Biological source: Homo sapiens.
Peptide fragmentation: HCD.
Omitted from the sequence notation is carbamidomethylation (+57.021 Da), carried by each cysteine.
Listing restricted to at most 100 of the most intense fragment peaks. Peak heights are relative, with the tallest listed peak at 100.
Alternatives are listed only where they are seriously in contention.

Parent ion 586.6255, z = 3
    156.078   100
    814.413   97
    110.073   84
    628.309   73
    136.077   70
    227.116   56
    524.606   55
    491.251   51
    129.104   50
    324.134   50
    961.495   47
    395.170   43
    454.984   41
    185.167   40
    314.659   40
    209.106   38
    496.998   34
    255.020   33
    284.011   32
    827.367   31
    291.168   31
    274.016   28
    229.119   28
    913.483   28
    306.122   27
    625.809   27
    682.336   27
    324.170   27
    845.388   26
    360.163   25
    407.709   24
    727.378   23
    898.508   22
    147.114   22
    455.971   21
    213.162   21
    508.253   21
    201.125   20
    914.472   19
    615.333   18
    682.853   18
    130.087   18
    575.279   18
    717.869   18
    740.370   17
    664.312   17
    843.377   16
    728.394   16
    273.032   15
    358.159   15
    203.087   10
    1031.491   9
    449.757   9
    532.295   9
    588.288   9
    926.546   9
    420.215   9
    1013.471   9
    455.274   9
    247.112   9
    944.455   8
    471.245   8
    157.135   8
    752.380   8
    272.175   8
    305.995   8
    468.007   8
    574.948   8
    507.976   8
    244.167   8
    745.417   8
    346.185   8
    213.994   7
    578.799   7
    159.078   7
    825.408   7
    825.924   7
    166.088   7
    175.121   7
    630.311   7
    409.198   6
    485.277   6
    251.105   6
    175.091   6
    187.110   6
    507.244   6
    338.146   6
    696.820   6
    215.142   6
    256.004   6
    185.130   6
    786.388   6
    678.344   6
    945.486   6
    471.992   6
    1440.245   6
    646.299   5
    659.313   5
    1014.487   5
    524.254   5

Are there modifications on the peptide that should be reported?
No modifications to list.

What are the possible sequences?
* GEHALSSYVSVHAESGK: 0.99

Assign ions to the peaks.
110.073 is immonium H | 129.104 is y1-H2O | 130.087 is y1-NH3 | 136.077 is immonium Y | 147.114 is y1 | 157.135 is AL-CO internal | 159.078 is a2 | 185.130 is AL internal | 187.110 is y2-NH3 | 201.125 is LS internal | 209.106 is HA internal | 251.105 is SY internal | 291.168 is y3 | 306.122 is b3-H2O | 314.659 is y6 2+ | 324.134 is b3 | 324.170 is SVH internal | 338.146 is EHA internal | 395.170 is b4 | 407.709 is y8 2+ | 420.215 is y4 | 491.251 is y5 | 507.244 is b10-H2O 2+ | 508.253 is b5 | 524.606 is y15 3+ | 625.809 is y12 2+ | 628.309 is y6 | 664.312 is b7-H2O | 717.869 is y14 2+ | 727.378 is y7 | 814.413 is y8 | 827.367 is b8-H2O | 845.388 is b8 | 913.483 is y9 | 944.455 is b9 | 1013.471 is b10-H2O | 1031.491 is b10